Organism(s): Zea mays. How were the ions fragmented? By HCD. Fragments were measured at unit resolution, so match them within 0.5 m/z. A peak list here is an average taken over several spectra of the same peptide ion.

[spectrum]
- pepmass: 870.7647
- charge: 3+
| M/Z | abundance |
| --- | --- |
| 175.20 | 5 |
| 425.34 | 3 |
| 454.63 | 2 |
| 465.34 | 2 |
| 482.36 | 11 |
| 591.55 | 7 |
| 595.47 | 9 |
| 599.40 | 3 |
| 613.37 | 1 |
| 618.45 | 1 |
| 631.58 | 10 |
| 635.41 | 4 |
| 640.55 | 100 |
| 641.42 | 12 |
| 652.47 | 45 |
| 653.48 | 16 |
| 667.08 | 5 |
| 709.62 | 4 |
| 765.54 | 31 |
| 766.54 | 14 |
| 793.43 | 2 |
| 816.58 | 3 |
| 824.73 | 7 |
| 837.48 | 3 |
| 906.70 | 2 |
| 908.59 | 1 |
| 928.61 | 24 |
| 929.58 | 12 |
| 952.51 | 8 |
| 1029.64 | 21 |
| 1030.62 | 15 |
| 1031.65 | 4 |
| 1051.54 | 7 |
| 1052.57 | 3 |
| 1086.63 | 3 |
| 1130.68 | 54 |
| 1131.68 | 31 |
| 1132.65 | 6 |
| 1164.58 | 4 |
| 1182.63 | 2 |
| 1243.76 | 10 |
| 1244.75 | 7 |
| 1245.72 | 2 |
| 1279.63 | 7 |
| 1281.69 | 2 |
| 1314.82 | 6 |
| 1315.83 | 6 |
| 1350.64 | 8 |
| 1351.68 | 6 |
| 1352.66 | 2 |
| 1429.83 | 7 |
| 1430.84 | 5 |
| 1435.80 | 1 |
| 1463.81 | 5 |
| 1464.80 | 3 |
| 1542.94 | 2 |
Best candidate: QESDRHTDVLDAITTYLGIGSYR
Conf.: firm, 99%
Calculated mass: 2609.2722 Da
Share of listed intensity explained: 68%
Bond coverage: 13 of 22
Protein match: Phosphoenolpyruvate carboxylase 2 (PEP4, P51059)
Order taken from the database: Q1-V9, S21-Y22
Peak assignments: y1 (175.20) | y3 (425.34) | y4 (482.36) | b10(2+) (591.55) | y5 (595.47) | b5-NH3 (599.40) | y6-NH3 (635.41) | y6 (652.47) | y6 isotope (653.48) | y7 (765.54) | y7 isotope (766.54) | b7-NH3 (837.48) | y8 (928.61) | b8-NH3 (952.51) | y9 (1029.64) | y9 isotope (1030.62) | b9-NH3 (1051.54) | b9-NH3 isotope (1052.57) | y10 (1130.68) | y10 isotope (1131.68) | b10-NH3 (1164.58) | y11 (1243.76) | y11 isotope (1244.75) | b11-NH3 (1279.63) | y12 (1314.82) | y12 isotope (1315.83) | b12-NH3 (1350.64) | b12-NH3 isotope (1351.68) | y13 (1429.83) | y13 isotope (1430.84) | b13-NH3 (1463.81) | b13-NH3 isotope (1464.80) | y14 (1542.94)